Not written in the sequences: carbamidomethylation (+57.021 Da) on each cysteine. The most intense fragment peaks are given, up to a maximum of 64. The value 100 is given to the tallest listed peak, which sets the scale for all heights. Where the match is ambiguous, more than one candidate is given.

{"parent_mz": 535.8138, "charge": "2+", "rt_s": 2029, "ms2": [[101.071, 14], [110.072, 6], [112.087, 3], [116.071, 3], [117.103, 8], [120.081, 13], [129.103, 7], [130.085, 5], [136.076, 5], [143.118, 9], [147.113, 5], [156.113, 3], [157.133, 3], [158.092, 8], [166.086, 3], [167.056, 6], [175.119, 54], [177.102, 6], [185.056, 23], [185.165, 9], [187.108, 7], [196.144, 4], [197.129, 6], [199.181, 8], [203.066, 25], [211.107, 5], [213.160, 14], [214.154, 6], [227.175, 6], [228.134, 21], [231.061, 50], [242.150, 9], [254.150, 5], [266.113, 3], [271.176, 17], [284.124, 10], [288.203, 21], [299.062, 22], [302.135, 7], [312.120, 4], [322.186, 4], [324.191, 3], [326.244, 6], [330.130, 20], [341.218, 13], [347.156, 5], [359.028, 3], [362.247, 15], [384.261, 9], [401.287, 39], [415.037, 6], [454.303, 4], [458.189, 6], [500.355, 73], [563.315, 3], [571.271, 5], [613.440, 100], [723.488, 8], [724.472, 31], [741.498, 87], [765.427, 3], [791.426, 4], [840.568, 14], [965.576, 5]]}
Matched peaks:
101.071  immonium Q
112.087  immonium R-NH3
158.092  y1-NH3
175.119  y1
185.165  internal-LV-CO
199.181  internal-II-CO
203.066  a2
213.160  internal-LV
214.154  internal-QL-CO
227.175  internal-II
228.134  internal-VQ
231.061  b2
242.150  internal-QL
271.176  y2-NH3
288.203  y2
302.135  a3
312.120  b3-H2O
326.244  internal-LVI
330.130  b3
341.218  internal-VQL
384.261  y3-NH3
401.287  y3
454.303  internal-QLVI
458.189  b4
500.355  y4
571.271  b5
613.440  y5
724.472  y6-NH3
741.498  y6
840.568  y7
Hits: {"DDVQLVIIR": "99%"}
Mods: none
Chemical formula: C47H83N13O15
Calculated monoisotopic mass: 1069.6132 Da
Precursor error: -0.1 ppm
Explained intensity: 75%
Cleavages seen: 7 of 8
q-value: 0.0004
Observed mass: 1069.613 Da
Residues the ladder does not order: none

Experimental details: Species of origin: Methylomonas sp. Experimental condition: strain: DH-1; material: cells; medium: nitrate mineral salts medium with 20% methane. Proteolysis: trypsin. MS2 spectra: HCD, acquired on Q Exactive Plus.